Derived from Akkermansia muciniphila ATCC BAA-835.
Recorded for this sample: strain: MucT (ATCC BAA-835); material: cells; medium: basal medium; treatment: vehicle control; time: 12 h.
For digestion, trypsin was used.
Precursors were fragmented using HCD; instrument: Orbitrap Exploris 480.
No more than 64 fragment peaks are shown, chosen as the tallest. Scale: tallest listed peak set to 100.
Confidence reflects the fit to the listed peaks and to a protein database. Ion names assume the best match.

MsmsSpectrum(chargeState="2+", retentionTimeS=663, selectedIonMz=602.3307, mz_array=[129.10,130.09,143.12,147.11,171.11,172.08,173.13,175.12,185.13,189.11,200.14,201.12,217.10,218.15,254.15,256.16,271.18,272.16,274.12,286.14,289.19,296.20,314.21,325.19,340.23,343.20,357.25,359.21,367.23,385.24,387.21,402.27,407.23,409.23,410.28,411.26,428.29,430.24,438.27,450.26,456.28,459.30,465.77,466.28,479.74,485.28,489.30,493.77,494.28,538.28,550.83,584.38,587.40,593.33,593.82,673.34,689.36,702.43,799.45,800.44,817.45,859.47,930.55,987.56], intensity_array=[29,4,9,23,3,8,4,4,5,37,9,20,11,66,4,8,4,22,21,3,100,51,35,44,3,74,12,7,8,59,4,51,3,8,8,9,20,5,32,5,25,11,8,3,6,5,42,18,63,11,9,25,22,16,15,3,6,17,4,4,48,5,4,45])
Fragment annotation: y1 at 147.11, y4 at 459.30, y5 at 587.40, y6 at 702.43, y7 at 817.45, y7^2 at 409.23, y8^2 at 465.77, y9 at 987.56, y9^2 at 494.28, y10^2 at 550.83, b2 at 217.10, b3 at 274.12, b4 at 387.21, b9^2 at 479.74, y1-18 at 129.10, y1-17 at 130.09, y9-18^2 at 485.28, a2 at 189.11, a4 at 359.21, precursor-18^2 at 593.33, precursor-17^2 at 593.82, GID internal at 286.14
Assignment: CIGIDDKGRVK
Conf.: 0.99
Modified residues: none | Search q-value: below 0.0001 | Source protein: Polyribonucleotide nucleotidyltransferase (pnp, B2UNA9) | Precursor neutral mass: 1202.647 Da